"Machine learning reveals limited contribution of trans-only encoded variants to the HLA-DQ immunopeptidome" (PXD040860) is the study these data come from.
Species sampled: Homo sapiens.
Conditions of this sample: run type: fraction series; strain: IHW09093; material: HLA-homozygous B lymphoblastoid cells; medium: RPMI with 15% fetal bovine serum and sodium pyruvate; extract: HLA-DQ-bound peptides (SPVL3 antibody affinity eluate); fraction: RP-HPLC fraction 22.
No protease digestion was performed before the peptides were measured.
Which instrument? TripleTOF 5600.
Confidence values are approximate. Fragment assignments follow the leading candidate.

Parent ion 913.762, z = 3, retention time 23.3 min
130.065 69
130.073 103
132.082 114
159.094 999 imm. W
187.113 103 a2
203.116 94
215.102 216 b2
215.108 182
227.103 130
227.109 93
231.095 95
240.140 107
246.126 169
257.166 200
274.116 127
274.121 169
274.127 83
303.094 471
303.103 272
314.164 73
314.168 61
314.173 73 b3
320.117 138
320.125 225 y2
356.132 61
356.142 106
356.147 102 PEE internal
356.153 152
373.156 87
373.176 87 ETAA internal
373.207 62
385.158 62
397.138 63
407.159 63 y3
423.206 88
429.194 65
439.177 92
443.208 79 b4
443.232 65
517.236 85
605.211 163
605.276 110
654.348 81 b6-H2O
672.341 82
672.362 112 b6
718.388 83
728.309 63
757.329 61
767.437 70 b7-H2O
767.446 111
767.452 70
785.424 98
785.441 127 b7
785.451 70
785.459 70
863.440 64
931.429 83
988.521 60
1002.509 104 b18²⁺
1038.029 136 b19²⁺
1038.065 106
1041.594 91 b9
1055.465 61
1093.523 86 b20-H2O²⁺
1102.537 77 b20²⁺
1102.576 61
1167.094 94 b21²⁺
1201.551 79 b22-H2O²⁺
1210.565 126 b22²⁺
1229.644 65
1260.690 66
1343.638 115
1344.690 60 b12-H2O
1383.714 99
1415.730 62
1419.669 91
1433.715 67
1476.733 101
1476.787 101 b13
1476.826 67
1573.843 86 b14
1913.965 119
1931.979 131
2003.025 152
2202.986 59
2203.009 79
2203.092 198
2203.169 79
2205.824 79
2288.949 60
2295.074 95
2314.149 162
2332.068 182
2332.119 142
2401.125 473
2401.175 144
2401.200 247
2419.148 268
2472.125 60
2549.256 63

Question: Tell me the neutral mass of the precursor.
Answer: The neutral mass is 2738.264 Da, from (m/z − 1.00728) × 3.

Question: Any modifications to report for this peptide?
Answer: No modifications to list.

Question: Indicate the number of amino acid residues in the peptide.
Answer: It contains 24 residues.

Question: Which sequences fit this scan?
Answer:
1. DVVEKTIQKYGTNPEETAAEESWD	very strong

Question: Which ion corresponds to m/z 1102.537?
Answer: mz=1102.537; ion=b20²⁺; description=the first 20 residues (DVVEKTIQKYGTNPEETAAE), charge 2+

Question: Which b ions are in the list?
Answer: b2, b3, b4, b6, b7, b9, b13, b14, b18, b19, b20, b21 and b22.

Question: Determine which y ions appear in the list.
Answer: y2 and y3.